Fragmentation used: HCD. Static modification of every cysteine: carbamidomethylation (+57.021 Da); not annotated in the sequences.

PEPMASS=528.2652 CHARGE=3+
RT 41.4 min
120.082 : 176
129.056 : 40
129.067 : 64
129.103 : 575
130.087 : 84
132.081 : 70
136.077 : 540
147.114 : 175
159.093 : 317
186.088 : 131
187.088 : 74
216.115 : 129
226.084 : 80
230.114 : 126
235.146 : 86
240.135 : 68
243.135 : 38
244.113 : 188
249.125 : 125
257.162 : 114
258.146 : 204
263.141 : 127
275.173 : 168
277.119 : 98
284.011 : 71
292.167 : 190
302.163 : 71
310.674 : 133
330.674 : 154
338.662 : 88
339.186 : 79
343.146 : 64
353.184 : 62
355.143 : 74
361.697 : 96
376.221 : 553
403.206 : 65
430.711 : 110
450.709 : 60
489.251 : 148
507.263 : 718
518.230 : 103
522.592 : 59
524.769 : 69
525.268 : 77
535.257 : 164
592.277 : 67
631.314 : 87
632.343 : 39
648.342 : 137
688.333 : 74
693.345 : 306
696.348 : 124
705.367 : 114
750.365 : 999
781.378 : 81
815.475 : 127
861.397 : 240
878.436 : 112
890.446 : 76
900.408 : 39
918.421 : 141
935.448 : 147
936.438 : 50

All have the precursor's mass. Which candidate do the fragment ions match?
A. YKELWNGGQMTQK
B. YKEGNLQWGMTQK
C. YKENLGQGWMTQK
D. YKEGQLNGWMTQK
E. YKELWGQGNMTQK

Answer: C
Matched ions (b and y): 5 for A, 10 for B, 15 for C, 9 for D and 5 for E.

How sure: high
Peaks accounted for: 129.10 y1-H2O, 130.09 y1-NH3, 136.08 imm(Y), 147.11 y1, 159.09 imm(W), 186.09 int. GQ, 230.11 int. TQ, 257.16 y2-H2O, 258.15 y2-NH3, 275.17 y2, 292.17 b2, 338.66 y5-NH3²⁺, 353.18 b6²⁺, 376.22 y3, 403.21 b3-H2O, 430.71 y7-H2O²⁺, 489.25 y4-H2O, 507.26 y4, 518.23 b4-NH3, 522.59 precursor-NH3³⁺, 524.77 y9²⁺, 525.27 y9²⁺ iso1, 535.26 b4, 631.31 b5-NH3, 648.34 b5, 688.33 b6-NH3, 693.35 y5, 705.37 b6, 750.37 y6, 861.40 y7-NH3, 878.44 y7, 890.45 b8, 918.42 y8-NH3, 935.45 y8